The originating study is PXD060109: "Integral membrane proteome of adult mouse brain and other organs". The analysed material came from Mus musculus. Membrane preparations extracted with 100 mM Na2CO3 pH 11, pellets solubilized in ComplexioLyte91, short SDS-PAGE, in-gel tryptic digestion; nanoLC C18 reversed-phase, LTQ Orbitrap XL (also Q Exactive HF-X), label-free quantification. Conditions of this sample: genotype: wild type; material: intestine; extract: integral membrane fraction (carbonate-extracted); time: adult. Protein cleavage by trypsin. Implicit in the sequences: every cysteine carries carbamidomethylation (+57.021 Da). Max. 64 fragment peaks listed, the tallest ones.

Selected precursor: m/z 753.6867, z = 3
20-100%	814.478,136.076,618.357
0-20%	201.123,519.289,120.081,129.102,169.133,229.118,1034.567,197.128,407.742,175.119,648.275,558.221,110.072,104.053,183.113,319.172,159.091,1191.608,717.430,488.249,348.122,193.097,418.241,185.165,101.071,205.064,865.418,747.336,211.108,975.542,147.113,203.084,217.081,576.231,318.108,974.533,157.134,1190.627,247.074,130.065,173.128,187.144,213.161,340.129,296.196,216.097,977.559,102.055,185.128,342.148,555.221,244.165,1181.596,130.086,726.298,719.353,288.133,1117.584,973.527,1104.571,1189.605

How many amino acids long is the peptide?
20 residues.

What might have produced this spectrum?
EVMDTWTSQM(+15.99)GYPVVTVSGR
Estimated confidence: firm, 99%
Other contenders: n/a

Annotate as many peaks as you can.
  101.071 Q immonium
  102.055 a1
  104.053 M immonium
  136.076 Y immonium
  159.091 W immonium
  169.133 int. PV-CO
  175.119 y1
  197.128 int. PV
  201.123 a2
  205.064 int. M(+15.99)G
  211.108 b2-H2O
  216.097 int. SQ
  217.081 int. DT
  229.118 b2
  247.074 int. MD
  288.133 int. TW
  296.196 int. PVV
  319.172 y3
  342.148 b3-H2O
  348.122 int. MDT
  407.742 y8 2+
  418.241 y4
  519.289 y5
  558.221 b5-H2O
  576.231 b5
  618.357 y6
  717.430 y7
  814.478 y8
  1034.567 y10
  1181.596 y11

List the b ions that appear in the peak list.
b2 and b5.

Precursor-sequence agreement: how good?
The computed m/z is 753.6855; the error is therefore +1.6 ppm.